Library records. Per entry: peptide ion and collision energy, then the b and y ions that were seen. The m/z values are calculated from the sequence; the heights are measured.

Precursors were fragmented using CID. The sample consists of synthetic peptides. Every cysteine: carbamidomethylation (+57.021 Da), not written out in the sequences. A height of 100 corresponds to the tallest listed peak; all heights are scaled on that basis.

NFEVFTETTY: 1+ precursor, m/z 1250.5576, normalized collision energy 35
- 391.161,6 = b3
- 490.230,12 = b4
- 614.267,4 = y5
- 637.298,18 = b5
- 738.346,30 = b6
- 761.335,26 = y6
- 860.404,10 = y7
- 867.388,66 = b7
- 968.436,66 = b8
- 989.446,10 = y8
- 1069.484,100 = b9
- 1136.515,2 = y9

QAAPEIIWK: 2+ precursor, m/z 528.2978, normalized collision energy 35
- 200.103,4 = b2
- 271.140,4 = b3
- 333.192,13 = y2
- 393.231,100 = y6++
- 428.750,22 = y7++
- 446.276,19 = y3
- 497.235,4 = b5
- 559.360,6 = y4
- 688.403,4 = y5
- 785.456,25 = y6
- 856.493,9 = y7
- 909.483,3 = b8
- 927.530,4 = y8

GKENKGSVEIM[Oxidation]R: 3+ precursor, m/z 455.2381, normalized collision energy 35
- 175.119,4 = y1
- 186.124,15 = b2
- 315.166,4 = b3
- 322.154,6 = y2
- 332.178,6 = y5++
- 400.717,7 = b8++
- 429.209,17 = b4
- 435.238,24 = y3
- 465.238,4 = b9++
- 468.253,6 = y8++
- 521.780,2 = b10++
- 525.274,22 = y9++
- 557.304,9 = b5
- 564.281,33 = y4
- 589.795,100 = y10++
- 595.298,2 = b11++
- 614.326,2 = b6
- 663.349,7 = y5
- 701.358,4 = b7
- 750.381,4 = y6
- 800.426,2 = b8
- 807.403,7 = y7

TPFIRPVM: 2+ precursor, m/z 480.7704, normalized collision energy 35
- 150.058,3 = y1
- 199.108,11 = b2
- 346.176,16 = b3
- 356.711,2 = b6++
- 381.720,18 = y6++
- 406.245,15 = b7++
- 430.247,100 = y7++
- 459.260,10 = b4
- 502.281,33 = y4
- 615.361,34 = b5
- 762.433,49 = y6
- 811.482,7 = b7
- 859.486,3 = y7

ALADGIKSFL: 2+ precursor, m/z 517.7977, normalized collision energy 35
- 185.128,33 = b2
- 256.166,13 = b3
- 279.170,8 = y2
- 304.194,2 = y5++
- 332.705,1 = y6++
- 366.202,5 = y3
- 371.193,25 = b4
- 378.716,2 = b8++
- 425.737,5 = y8++
- 428.214,7 = b5
- 452.250,77 = b9++
- 482.279,7 = y9++
- 494.297,54 = y4
- 541.298,27 = b6
- 607.381,4 = y5
- 664.403,34 = y6
- 669.393,8 = b7
- 756.425,14 = b8
- 779.430,42 = y7
- 850.467,100 = y8
- 903.493,58 = b9

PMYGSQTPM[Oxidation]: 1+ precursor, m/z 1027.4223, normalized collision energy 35
- 364.154,6 = y3
- 392.164,6 = b3
- 449.185,6 = b4
- 492.212,4 = y4
- 536.217,6 = b5
- 579.244,2 = y5
- 636.266,6 = y6
- 664.276,28 = b6
- 765.324,100 = b7
- 799.329,18 = y7
- 862.376,8 = b8

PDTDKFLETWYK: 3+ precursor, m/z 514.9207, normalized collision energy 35
- 213.087,11 = b2
- 299.155,2 = y4++
- 310.176,8 = y2
- 314.135,3 = b3
- 352.666,9 = b6++
- 409.208,10 = b7++
- 420.219,4 = y6++
- 429.162,11 = b4
- 473.729,6 = b8++
- 493.753,10 = y7++
- 496.255,9 = y3
- 557.257,19 = b5
- 597.303,26 = y4
- 615.314,7 = y9++
- 617.293,2 = b10++
- 665.838,87 = y10++
- 698.825,3 = b11++
- 704.325,5 = b6
- 723.351,100 = y11++
- 726.346,43 = y5
- 817.409,2 = b7
- 839.430,22 = y6
- 946.452,2 = b8
- 986.498,8 = y7
- 1047.499,2 = b9